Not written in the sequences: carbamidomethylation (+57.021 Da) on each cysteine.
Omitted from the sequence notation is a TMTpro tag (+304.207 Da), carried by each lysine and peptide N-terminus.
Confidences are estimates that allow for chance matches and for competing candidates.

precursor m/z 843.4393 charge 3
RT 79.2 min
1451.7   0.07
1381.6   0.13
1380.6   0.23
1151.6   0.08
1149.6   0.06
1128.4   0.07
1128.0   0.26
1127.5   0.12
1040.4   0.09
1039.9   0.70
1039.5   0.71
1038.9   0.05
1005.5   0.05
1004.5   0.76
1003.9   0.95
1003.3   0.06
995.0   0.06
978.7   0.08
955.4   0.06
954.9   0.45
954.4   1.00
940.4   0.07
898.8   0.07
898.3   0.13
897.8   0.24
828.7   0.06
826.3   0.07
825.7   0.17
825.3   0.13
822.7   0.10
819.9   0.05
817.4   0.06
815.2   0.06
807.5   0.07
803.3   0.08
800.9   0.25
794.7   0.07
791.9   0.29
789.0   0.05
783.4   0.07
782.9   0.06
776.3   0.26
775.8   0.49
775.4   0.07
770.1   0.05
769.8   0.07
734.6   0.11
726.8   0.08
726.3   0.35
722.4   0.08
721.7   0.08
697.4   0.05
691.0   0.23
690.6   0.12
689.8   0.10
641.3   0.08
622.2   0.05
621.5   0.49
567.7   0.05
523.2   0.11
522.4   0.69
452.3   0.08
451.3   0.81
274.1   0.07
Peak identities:
451.3,y1
522.4,y2
621.5,y3
734.6,y4
978.7,y6
641.3,b9 2+
1380.6,b10
691.0,b10 2+
1451.7,b11
726.3,b11 2+
775.8,b12 2+
897.8,b14 2+
954.4,b15 2+
1003.9,b16 2+
1039.5,b17 2+
995.0,b16-H2O 2+
452.3,y1 13C
1381.6,b10 13C
Rank 1: DMESGEQEAVAVDEIVAK
Assignment confidence: very likely
Also possible: none in contention
Modifications: only the fixed ones | Precursor mass error: -0.5 ppm | Intensity explained: 53% | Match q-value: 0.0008 | From protein: Histidine--tRNA ligase (hisS, A0A291Q3K6) | Organism: Streptomyces formicae | Precursor neutral mass: 2527.296 Da

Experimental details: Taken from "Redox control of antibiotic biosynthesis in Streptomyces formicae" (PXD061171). The sample under study is from Streptomyces formicae. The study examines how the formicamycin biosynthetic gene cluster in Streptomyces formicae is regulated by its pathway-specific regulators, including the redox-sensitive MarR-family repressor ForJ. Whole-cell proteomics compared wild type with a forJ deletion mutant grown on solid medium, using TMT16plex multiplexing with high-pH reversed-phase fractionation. Protease used: trypsin. MS/MS on Orbitrap Eclipse, fragmentation by CID. Low-resolution MS/MS; allow 0.5 m/z on fragment masses.